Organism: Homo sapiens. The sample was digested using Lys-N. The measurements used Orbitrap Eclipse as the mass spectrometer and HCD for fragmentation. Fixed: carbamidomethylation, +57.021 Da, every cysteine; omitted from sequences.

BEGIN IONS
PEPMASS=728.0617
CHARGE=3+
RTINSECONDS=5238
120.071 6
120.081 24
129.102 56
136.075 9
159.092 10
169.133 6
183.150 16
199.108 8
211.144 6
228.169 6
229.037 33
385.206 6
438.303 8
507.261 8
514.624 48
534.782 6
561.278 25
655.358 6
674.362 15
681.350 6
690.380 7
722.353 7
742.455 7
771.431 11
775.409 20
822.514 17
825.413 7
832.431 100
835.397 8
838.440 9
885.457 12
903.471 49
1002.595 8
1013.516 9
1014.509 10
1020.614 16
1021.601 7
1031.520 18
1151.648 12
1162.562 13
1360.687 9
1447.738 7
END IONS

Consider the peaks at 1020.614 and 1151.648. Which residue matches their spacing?
That is a gap of 131.034, so it matches methionine (M) (residue mass 131.040).

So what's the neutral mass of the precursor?
2181.163 Da. Working: subtract the proton mass 1.00728 from the m/z, then multiply by 3.

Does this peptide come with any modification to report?
Modifications to report: none.

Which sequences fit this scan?
KVPLPSLSPTMQAGTIARWE
Est. probability: 99%
Close rivals: none close

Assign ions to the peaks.
159.09 = immonium W, 199.11 = int PT, 211.14 = b2-NH3, 228.17 = b2, 385.21 = int PSLS, 438.30 = b4, 507.26 = y9-H2O^2+, 561.28 = y4, 674.36 = y5, 775.41 = y6, 822.51 = b8, 832.43 = y7, 885.46 = y8-H2O, 903.47 = y8, 1002.60 = b10-H2O, 1013.52 = y9-H2O, 1014.51 = y9-NH3, 1020.61 = b10, 1031.52 = y9, 1151.65 = b11, 1162.56 = y10, 1360.69 = y12

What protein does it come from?
Dihydrolipoyllysine-residue acetyltransferase component of pyruvate dehydrogenase complex, mitochondrial (DLAT, P10515), residues 93 to 112.

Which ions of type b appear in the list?
b2, b4, b8, b10 and b11.

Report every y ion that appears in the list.
y4, y5, y6, y7, y8, y9, y10 and y12.

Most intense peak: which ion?
m/z 832.431 is y7: the last 7 residues (GTIARWE), charge 1+.